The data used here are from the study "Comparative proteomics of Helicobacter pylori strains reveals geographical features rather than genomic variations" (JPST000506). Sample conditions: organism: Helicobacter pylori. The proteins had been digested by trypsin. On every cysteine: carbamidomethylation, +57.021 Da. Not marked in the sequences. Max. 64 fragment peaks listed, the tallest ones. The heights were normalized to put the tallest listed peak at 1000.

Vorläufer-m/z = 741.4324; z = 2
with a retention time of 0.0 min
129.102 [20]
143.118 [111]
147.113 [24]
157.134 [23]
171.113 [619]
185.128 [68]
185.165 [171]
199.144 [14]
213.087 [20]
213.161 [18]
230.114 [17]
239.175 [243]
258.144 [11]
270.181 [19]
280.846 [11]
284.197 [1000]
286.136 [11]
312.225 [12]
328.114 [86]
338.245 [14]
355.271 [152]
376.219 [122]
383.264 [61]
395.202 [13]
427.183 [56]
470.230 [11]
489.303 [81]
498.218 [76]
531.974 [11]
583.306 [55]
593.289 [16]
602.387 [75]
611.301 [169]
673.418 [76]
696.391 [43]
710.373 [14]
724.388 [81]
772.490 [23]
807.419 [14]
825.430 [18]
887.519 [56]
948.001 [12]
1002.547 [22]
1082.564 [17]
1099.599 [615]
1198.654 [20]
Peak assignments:
129.102  y1-H2O+
143.118  a2+
147.113  y1+
157.134  int(AL-CO)
171.113  b2+
185.128  int(AL)
185.165  int(LV-CO)
213.087  int(PD)
213.161  int(LV)
230.114  int(TQ)
258.144  y2-NH3+
284.197  b3+
328.114  int(PDD)
355.271  a4+
376.219  y3+
383.264  b4+
427.183  int(VPDD)
489.303  y4+
498.218  int(PDDVA)
602.387  y5+
611.301  int(PDDVAL)
673.418  y6+
710.373  b7+
772.490  y7+
887.519  y8+
1002.547  y9+
1082.564  y10-NH3+
1099.599  y10+
Plausible peptides:
1. VALVPDDVALITQK: low, 60%
2. VALVPDDVALLTQK: low, 40%
The I/L forms fit the peaks equally well.
Measured neutral mass: 1480.850 Da